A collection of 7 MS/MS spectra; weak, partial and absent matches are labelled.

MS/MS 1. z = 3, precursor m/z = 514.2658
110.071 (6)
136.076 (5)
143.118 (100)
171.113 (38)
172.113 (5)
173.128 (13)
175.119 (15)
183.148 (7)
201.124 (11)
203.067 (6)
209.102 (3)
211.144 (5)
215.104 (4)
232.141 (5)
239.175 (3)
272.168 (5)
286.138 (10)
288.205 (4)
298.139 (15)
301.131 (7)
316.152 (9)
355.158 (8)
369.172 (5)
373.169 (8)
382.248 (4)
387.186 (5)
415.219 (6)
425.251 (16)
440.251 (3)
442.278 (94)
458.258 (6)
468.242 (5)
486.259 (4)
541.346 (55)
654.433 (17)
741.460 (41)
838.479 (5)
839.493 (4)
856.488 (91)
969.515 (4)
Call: SLYHAHMLNWLR [0.90]
Modifications: none | Species: Rattus norvegicus | Residues whose order the peaks leave open: S1-L2, Y3-A5, H6-W10
Peak identities:
- y_1 +R, 175.119
- y_2 +L, 288.205
- y_7, 969.515
- b_2 +SL, 201.124
- a_2, 173.128
- imm(H), 110.071
- imm(Y), 136.076

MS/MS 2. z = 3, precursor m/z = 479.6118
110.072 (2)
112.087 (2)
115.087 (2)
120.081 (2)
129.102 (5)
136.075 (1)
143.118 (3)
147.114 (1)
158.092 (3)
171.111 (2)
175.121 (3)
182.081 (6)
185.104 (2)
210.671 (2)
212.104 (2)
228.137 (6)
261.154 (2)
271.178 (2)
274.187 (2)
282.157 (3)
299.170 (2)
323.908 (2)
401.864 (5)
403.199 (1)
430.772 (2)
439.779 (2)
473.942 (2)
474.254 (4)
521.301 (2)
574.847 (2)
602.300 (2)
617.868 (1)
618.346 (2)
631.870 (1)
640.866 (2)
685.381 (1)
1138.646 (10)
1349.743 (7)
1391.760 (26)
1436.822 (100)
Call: IGQLANALVPVADR [0.60]
Peak identities:
- y_1 +R, 175.121
- y_11, 1138.646
- b_2 +IG, 171.111
- b_3 +Q, 299.170
- y_1-NH3, 158.092
- a_2, 143.118
- a_3, 271.178
- precursor-NH3+++, 473.942
- precursor, 1436.822
- imm(R-NH3), 112.087

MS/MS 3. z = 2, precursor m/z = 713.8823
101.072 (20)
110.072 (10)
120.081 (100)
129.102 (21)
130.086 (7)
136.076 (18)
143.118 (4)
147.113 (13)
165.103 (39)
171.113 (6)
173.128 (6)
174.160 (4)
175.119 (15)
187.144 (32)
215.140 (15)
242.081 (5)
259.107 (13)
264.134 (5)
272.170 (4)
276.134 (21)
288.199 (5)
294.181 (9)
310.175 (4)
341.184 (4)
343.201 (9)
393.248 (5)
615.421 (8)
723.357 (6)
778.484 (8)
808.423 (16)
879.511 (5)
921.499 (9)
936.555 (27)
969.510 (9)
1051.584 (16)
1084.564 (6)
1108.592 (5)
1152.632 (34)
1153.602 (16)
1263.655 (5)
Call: TLQYLGSGDVVFK [0.99]
Modifications: none | Species: Rattus norvegicus | Residues whose order the peaks leave open: T1-L2, G6-V10
Peak identities:
- y_1 +K, 147.113
- y_2 +F, 294.181
- y_3 +V, 393.248
- y_8, 808.423
- y_9 +L, 921.499
- y_10 +Y, 1084.564
- b_2 +TL, 215.140
- b_3 +Q, 343.201
- y_1-H2O, 129.102
- y_1-NH3, 130.086
- a_2, 187.144
- int(LG-CO), 143.118
- int(LG), 171.113
- imm(Q), 101.072
- imm(F), 120.081
- imm(Y), 136.076

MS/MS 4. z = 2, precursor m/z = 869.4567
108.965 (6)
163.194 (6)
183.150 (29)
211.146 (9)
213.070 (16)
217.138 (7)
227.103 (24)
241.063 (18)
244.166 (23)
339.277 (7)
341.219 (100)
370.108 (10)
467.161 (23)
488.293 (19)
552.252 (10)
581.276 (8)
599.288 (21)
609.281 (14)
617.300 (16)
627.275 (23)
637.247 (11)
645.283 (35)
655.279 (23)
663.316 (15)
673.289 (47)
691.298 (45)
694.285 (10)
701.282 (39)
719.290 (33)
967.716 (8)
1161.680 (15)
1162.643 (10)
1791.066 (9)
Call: QVLEGEDIAYKFTPK [0.60]
Peak identities:
- y_2 +PK, 244.166
- b_3 +QVL, 341.219

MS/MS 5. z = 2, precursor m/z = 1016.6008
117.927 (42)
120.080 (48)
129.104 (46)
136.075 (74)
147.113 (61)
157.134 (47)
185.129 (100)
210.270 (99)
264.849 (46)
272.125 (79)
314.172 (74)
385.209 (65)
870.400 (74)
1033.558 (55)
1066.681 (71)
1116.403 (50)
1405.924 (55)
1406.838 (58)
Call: LAEALEPELPLVLAEAILK [0.90]
Modifications: none | Residues whose order the peaks leave open: L1-A2, L5-L9, P10-L18
Peak identities:
- y_1 +K, 147.113
- y_10, 1066.681
- b_2 +LA, 185.129
- b_3 +E, 314.172
- b_4 +A, 385.209
- y_1-H2O, 129.104
- a_2, 157.134
- int(AEA), 272.125

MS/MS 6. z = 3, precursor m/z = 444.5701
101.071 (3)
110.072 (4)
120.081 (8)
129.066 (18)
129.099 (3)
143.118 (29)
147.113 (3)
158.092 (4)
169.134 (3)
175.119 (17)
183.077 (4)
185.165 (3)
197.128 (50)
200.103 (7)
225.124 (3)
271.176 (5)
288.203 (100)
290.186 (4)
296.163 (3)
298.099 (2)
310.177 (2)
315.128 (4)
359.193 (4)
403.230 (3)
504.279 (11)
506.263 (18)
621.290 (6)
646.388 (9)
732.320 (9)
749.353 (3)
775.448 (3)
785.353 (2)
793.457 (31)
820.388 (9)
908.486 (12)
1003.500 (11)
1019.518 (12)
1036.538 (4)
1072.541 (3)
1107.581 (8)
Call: QALQNELEKMK [0.90]
Modifications: none | Species: Rattus norvegicus | Residues whose order the peaks leave open: Q1-A2, Q4-M10
Peak identities:
- y_1 +K, 147.113
- y_8, 1019.518
- b_2 +QA, 200.103
- b_2-NH3, 183.077
- b_3-NH3, 296.163
- b_9-H2O, 1036.538
- a_1, 101.071

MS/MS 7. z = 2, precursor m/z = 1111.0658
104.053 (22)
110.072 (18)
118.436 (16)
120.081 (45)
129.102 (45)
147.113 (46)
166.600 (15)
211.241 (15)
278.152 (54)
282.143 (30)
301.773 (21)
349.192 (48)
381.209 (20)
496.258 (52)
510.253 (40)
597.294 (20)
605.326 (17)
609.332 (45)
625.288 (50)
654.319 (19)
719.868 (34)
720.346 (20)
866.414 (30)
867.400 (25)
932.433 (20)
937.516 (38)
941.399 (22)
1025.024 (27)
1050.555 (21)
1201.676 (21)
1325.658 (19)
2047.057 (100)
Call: SSPPSVEDLQMLTNILFAMK [0.90]
Modifications: none | Species: Rattus norvegicus | Residues whose order the peaks leave open: P3-L12, T13-L16
Peak identities:
- y_1 +K, 147.113
- y_2 +M, 278.152
- y_3 +A, 349.192
- y_4 +F, 496.258
- y_8, 937.516
- y_18, 2047.057
- y_1-H2O, 129.102
- int(SPP), 282.143
- int(PPSVE), 510.253
- imm(M), 104.053
- imm(F), 120.081

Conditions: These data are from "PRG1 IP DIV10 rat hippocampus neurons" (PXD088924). Species of origin: Rattus norvegicus. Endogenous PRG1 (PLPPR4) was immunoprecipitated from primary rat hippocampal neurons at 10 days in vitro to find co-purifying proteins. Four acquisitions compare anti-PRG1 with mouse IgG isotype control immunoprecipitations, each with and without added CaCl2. The enzyme used for digestion was trypsin. MS/MS acquired on Q Exactive HF-X. The peak lists were processed by MaxQuant, which moves fragments of known charge to their 1+ m/z.